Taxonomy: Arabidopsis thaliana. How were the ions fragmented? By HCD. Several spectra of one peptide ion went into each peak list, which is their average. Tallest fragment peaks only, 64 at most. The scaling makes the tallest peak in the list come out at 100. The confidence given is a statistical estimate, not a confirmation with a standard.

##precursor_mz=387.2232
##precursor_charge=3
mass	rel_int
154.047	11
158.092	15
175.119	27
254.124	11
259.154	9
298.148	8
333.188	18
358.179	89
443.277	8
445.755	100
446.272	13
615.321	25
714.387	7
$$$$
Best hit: (+144.10)-NLAGDVIGTR [confident]
Modified residues: an iTRAQ 4-plex tag on the N-terminus | Intensity explained: 36% | Taxon: Arabidopsis thaliana | Order not shown by the fragments: L2-A3, G4-D5, G8-T9
Fragment ions: 175.119 -> y1 | 333.188 -> y3 | 446.272 -> y4 | 259.154 -> b1 | 443.277 -> b3 | 615.321 -> b5 | 714.387 -> b6 | 158.092 -> y1-NH3